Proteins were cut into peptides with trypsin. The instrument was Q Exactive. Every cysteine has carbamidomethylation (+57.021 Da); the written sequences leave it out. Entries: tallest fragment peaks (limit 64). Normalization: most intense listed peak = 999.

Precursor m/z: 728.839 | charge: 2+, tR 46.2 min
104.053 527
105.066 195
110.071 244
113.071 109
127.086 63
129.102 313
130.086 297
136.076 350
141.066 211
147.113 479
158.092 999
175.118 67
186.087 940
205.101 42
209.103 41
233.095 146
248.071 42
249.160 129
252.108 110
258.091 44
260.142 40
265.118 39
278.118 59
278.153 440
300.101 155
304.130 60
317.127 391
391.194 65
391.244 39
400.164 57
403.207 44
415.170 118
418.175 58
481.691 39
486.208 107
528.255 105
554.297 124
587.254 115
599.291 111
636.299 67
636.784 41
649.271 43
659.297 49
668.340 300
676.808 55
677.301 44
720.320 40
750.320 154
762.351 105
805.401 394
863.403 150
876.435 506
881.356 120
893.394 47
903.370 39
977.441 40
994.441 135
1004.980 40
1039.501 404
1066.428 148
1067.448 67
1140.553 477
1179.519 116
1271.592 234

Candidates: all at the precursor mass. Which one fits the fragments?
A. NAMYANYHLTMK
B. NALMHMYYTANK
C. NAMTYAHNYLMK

C - NAMTYAHNYLMK.

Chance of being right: 0.99
Peak assignments:
- 104.053: immonium M
- 110.071: immonium H
- 129.102: y1-18
- 130.086: y1-17
- 136.076: immonium Y
- 147.113: y1
- 158.092: a2
- 186.087: b2
- 205.101: MT-28 internal
- 209.103: AH internal
- 233.095: MT internal
- 252.108: HN internal
- 260.142: y2-18
- 265.118: TY internal
- 278.153: y2
- 300.101: b3-17
- 304.130: AMT internal
- 317.127: b3
- 391.194: NYL internal
- 391.244: y3
- 400.164: b4-18
- 403.207: y6(2+)
- 415.170: HNY internal
- 418.175: b4
- 486.208: YAHN internal
- 528.255: HNYL internal
- 554.297: y4
- 636.299: y10(2+)
- 668.340: y5
- 720.320: prec-17(2+)
- 805.401: y6
- 876.435: y7
- 903.370: b8
- 1039.501: y8
- 1066.428: b9
- 1140.553: y9
- 1179.519: b10
- 1271.592: y10